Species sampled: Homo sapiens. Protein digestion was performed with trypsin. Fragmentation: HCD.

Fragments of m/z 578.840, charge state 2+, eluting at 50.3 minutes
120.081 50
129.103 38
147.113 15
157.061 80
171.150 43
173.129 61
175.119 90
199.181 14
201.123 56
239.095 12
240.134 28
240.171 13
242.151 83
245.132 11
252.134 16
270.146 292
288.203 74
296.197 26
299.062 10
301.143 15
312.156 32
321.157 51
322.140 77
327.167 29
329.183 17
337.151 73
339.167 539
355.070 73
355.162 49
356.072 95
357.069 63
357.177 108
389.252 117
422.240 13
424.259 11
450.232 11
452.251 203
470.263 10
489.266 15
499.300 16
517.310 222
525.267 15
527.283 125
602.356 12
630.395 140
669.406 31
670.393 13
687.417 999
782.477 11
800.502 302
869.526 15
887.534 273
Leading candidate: [Acetyl]-NLSLGLQTLR
Conf.: 0.99
Modified residues: acetylation on the N-terminus
Intensity explained: 81%
Backbone bonds with an ion: 9 of 9
Source protein: Nuclear receptor-interacting protein 3 (NRIP3, Q9NQ35)
Matched peaks:
157.061  b_1
173.129  int(LS-CO)
175.119  y_1
201.123  int(LS)
242.151  a_2
252.134  b_2-H2O
270.146  b_2
288.203  y_2
329.183  a_3
339.167  b_3-H2O
357.177  b_3
389.252  y_3
452.251  b_4-H2O
470.263  b_4
499.300  y_4-H2O
517.310  y_4
527.283  b_5
630.395  y_5
669.406  y_6-H2O
670.393  y_6-NH3
687.417  y_6
800.502  y_7
869.526  y_8-H2O
887.534  y_8